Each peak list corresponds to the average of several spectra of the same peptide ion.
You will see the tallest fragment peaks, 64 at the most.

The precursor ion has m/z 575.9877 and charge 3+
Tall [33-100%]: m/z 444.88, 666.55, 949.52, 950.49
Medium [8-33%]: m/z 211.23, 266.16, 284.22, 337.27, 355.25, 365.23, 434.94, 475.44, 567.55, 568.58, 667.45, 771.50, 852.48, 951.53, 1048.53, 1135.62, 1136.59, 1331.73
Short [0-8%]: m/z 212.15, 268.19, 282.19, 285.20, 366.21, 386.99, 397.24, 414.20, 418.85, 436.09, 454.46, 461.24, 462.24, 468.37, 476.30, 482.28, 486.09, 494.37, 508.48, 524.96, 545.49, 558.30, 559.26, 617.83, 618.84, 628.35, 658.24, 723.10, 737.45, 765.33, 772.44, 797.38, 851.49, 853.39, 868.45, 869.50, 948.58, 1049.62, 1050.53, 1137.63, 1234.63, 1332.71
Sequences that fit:
#1 ALPLPVSVPSHC[Carbamidomethyl]AL[Label:13C(6)]MK, 0.99
PTMs: carbamidomethylation on C12 and a heavy SILAC label on L14 | Elemental formula: C71[13C]6H130N20O20S2 | Calculated mass: 1724.9413 Da | Explained intensity: 61% | Protein: Malonyl CoA-acyl carrier protein transacylase (fabD, P0AAI9)
Ion assignments:
- 397.24: y3
- 468.37: y4
- 628.35: y5
- 765.33: y6
- 852.48: y7
- 949.52: y8
- 475.44: y8^2
- 1048.53: y9
- 524.96: y9^2
- 1135.62: y10
- 568.58: y10^2
- 1234.63: y11
- 617.83: y11^2
- 1331.73: y12
- 666.55: y12^2
- 444.88: y12^3
- 723.10: y13^2
- 771.50: y14^2
- 282.19: b3
- 853.39: y7 13C
- 950.49: y8 13C
- 1049.62: y9 13C
- 1136.59: y10 13C
- 1332.71: y12 13C

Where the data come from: The biological material was derived from Escherichia coli. Fragmentation was done with HCD. The fragment scans are low resolution (about ±0.5 m/z).